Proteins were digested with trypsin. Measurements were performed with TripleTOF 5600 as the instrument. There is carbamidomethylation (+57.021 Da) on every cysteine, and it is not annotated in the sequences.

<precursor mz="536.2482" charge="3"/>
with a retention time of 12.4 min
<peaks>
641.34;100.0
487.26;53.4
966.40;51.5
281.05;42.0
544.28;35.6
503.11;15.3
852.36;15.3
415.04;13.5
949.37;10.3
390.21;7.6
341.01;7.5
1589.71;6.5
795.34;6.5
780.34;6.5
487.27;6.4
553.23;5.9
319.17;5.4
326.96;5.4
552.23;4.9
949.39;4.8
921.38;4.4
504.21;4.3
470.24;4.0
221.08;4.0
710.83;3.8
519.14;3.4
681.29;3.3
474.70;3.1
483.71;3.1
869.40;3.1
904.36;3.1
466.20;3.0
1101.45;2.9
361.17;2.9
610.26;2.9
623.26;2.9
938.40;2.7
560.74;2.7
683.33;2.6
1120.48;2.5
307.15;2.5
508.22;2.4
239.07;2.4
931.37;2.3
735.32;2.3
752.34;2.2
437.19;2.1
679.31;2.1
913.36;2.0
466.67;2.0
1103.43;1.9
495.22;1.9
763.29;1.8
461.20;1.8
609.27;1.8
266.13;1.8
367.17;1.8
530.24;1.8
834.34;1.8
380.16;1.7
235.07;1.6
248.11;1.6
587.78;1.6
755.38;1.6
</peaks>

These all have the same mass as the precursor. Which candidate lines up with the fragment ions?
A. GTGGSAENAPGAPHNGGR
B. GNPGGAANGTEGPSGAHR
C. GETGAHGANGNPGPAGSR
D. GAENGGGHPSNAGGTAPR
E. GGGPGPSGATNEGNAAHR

The answer is GETGAHGANGNPGPAGSR, option C.

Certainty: 99%
Fragment assignments:
641.34: y7
487.26: y5
966.40: b11
544.28: y6
852.36: b10
949.37: b11-NH3
390.21: y4
795.34: b9
553.23: b6
319.17: y3
552.23: b13-NH3++
470.24: y5-NH3
710.83: y16++
681.29: b8
474.70: b11-H2O++
483.71: b11++
610.26: b7
560.74: b13++
1120.48: b13
609.27: b14++
367.17: int. TGAH
530.24: prec-H2O+++
834.34: b10-H2O
587.78: y13-NH3++
755.38: y8